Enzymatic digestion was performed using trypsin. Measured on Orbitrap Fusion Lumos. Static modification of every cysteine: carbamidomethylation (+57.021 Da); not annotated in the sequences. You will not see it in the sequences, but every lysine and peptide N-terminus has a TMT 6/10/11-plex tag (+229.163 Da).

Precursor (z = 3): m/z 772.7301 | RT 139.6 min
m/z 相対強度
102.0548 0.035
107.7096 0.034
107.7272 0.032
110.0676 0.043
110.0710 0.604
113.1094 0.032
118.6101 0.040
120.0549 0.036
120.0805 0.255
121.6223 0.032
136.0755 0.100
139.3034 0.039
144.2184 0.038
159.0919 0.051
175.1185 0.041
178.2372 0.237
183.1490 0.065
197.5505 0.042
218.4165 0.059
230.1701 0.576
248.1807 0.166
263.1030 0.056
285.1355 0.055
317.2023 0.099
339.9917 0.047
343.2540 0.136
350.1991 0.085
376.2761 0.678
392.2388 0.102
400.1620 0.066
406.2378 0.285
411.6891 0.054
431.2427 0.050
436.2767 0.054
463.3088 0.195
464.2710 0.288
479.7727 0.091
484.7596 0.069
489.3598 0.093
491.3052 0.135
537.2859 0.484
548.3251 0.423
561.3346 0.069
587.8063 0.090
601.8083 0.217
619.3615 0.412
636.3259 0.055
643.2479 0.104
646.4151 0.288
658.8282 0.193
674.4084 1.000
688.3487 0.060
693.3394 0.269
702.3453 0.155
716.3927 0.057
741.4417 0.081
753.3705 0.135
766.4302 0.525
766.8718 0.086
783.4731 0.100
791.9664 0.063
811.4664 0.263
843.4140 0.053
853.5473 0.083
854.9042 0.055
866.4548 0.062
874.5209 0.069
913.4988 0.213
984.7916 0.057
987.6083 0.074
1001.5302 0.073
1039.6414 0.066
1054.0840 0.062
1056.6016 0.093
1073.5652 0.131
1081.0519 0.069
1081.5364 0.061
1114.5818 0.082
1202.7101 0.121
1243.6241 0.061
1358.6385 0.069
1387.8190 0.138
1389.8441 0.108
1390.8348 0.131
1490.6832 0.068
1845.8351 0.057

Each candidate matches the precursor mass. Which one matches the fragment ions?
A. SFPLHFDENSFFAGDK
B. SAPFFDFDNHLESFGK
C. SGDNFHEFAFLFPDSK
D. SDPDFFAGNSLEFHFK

A
Matched b and y ion counts: 20 for A, 2 for B, 3 for C and 2 for D.

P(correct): 99%
Peak labels: y1 at 376.2761; y2 at 491.3052; y3 at 548.3251; y4 at 619.3615; y5 at 766.4302; y6 at 913.4988; y8 at 1114.5818; y9 at 1243.6241; y10 at 1358.6385; b1 at 317.2023; b2 at 464.2710; b4 at 674.4084; b5 at 811.4664; b5^2 at 406.2378; b6^2 at 479.7727; b7 at 1073.5652; b7^2 at 537.2859; b8^2 at 601.8083; b9^2 at 658.8282; b10^2 at 702.3453; b10-H2O^2 at 693.3394; b11-H2O^2 at 766.8718; a2 at 436.2767; a4 at 646.4151; a5 at 783.4731; FD internal at 263.1030; HF internal at 285.1355; HFD internal at 400.1620; immonium E at 102.0548; immonium H at 110.0710; immonium F at 120.0805; whole tag at 230.1701